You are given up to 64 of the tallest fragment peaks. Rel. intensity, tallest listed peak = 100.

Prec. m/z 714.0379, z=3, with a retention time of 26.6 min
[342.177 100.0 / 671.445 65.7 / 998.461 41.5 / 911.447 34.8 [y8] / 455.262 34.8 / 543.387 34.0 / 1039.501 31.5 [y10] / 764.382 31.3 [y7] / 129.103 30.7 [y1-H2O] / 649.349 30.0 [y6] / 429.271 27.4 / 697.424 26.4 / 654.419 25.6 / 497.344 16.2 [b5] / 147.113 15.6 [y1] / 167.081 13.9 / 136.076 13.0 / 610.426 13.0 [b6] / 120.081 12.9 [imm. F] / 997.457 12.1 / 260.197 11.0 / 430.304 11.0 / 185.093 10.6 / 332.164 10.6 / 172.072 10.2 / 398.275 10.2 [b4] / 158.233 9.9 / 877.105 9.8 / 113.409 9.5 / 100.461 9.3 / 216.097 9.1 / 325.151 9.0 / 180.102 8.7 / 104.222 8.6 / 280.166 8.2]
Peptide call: KVAVVLM(ox)DTQGAFDSQSTVK (prob. 90%)
Modifications: oxidation on M7
Chemical formula: C92H154N24O32S
Calculated mass: 2139.0882 Da
Cleavages seen: 8 of 19
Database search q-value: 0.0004
Protein match: Atlastin-3 (Atl3, Q91YH5)
Taxon: Mus musculus
Neutral mass: 2139.092 Da
Order not shown by the fragments: K1-V4, M7-Q10, G11-A12, S15-V19

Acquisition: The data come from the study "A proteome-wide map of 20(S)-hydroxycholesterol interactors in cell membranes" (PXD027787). The biological material was derived from Mus musculus. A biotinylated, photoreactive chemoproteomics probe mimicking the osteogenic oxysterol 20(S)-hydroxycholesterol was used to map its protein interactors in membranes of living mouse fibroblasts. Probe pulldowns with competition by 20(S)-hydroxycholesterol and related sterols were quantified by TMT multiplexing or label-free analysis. Conditions of this sample: strain: NIH3T3; material: cell lysate; extract: biotinylated 20(S)-hydroxycholesterol probe pulldown. The protease used was trypsin. Fragmentation | HCD.